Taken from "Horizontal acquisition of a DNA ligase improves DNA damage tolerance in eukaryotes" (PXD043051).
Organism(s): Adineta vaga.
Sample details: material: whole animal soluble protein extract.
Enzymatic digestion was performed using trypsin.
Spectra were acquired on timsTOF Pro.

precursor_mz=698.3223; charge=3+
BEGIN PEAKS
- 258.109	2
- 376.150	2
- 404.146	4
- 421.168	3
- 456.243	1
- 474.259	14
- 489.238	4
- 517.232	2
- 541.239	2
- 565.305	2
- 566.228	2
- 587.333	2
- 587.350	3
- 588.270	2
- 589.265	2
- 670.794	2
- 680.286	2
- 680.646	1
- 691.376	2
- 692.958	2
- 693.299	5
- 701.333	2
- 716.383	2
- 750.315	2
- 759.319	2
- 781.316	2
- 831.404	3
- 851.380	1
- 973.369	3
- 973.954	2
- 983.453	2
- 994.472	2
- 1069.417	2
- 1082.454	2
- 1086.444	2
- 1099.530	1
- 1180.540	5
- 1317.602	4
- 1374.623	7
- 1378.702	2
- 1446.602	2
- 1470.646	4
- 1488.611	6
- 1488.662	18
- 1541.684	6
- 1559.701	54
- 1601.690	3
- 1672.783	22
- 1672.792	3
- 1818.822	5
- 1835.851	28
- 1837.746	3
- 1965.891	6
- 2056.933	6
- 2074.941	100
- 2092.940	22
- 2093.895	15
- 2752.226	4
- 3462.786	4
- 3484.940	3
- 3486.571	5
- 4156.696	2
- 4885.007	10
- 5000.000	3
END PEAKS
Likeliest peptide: QEYIANGHGEYEEVPTEK
Conf.: firm
Modifications: none
Molecular formula: C91H133N23O34
Theoretical neutral mass: 2091.9385 Da
Precursor error: +3.1 ppm
Intensity explained: 49%
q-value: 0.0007
Neutral mass: 2091.945 Da
Peak assignments: 258.109 b2, 404.146 b3-NH3, 456.243 y4-H2O, 474.259 y4, 517.232 b4-NH3, 541.239 b10-H2O++, 588.270 b5-NH3, 701.333 b6-H2O, 831.404 y7, 973.954 y17-H2O++, 994.472 y8, 1082.454 b10-NH3, 1180.540 y10, 1317.602 y11, 1374.623 y12, 1470.646 y13-H2O, 1488.662 y13, 1541.684 y14-H2O, 1559.701 y14, 1601.690 b14-H2O, 1672.783 y15, 1818.822 y16-NH3, 1835.851 y16, 2092.940 precursor